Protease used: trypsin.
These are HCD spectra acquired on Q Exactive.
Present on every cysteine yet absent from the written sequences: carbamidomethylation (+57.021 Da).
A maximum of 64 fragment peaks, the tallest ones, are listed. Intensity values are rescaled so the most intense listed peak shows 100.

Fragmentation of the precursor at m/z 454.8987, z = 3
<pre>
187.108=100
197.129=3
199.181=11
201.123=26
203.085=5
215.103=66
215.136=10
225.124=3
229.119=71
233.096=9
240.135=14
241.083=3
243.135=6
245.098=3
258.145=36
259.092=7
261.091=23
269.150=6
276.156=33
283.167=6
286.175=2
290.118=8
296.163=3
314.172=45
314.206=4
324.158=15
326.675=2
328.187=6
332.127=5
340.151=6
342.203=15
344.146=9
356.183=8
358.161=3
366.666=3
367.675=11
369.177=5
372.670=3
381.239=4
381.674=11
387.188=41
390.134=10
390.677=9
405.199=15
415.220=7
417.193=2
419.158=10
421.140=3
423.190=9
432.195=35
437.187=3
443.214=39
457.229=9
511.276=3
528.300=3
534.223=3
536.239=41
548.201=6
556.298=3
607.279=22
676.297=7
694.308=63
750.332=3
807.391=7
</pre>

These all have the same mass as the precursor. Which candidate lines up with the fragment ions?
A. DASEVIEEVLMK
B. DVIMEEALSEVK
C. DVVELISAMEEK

Final answer: C, DVVELISAMEEK. Tally of matched b and y ions: 0 for A, 2 for B and 10 for C.

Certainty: 99%
Annotated peaks:
187.108	a2
229.119	int. VE
215.103	b2
694.308	y6
314.172	b3
387.188	y3-H2O
536.239	y4
443.214	b4
258.145	y2-H2O
276.156	y2
201.123	int. IS
261.091	int. ME
607.279	y5
342.203	int. VEL
405.199	y3
419.158	int. SAME
390.134	int. MEE
233.096	int. ME-CO
290.118	int. SAM
259.092	int. EE
807.391	y7
676.297	y6-H2O
415.220	a4
328.187	int. VVE
243.135	int. EL
332.127	int. AME
203.085	int. AM
314.206	int. LIS
241.083	int. EE-H2O
528.300	a5
225.124	int. EL-H2O
556.298	b5
296.163	b3-H2O
286.175	a3